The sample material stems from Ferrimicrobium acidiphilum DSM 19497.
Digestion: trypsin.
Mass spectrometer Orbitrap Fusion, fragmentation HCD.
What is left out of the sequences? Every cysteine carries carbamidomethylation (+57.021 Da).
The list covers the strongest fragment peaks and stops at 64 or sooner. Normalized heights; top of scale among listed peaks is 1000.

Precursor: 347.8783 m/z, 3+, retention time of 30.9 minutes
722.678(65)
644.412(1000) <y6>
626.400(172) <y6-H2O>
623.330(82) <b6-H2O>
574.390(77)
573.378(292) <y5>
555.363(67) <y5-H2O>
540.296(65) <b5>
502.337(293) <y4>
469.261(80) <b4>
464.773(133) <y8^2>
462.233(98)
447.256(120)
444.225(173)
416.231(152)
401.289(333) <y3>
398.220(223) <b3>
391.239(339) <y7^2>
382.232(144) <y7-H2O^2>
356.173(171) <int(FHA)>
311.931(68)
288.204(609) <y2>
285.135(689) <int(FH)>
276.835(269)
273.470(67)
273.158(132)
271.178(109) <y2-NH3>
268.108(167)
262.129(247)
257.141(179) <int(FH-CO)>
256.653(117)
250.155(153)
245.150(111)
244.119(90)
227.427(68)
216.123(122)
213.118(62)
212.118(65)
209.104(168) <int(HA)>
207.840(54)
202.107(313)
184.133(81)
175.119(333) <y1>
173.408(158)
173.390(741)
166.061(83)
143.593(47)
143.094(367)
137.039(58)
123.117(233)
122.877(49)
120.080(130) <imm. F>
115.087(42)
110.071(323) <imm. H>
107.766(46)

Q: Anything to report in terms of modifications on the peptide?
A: None to report.

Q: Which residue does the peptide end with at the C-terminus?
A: R, that is, arginine.

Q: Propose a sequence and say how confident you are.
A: LFHAATLIR
Confidence: confident, 99%
Next best: -

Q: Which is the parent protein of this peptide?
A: Uncharacterized protein (FEAC_23570, A0A0D8FRH0), residues 156 to 164.

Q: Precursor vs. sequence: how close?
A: Against the calculated m/z of 347.8783, the error is 0.0 ppm.

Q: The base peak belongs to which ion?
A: Identity of m/z 644.412: y6 - the last 6 residues (AATLIR), charge 1+.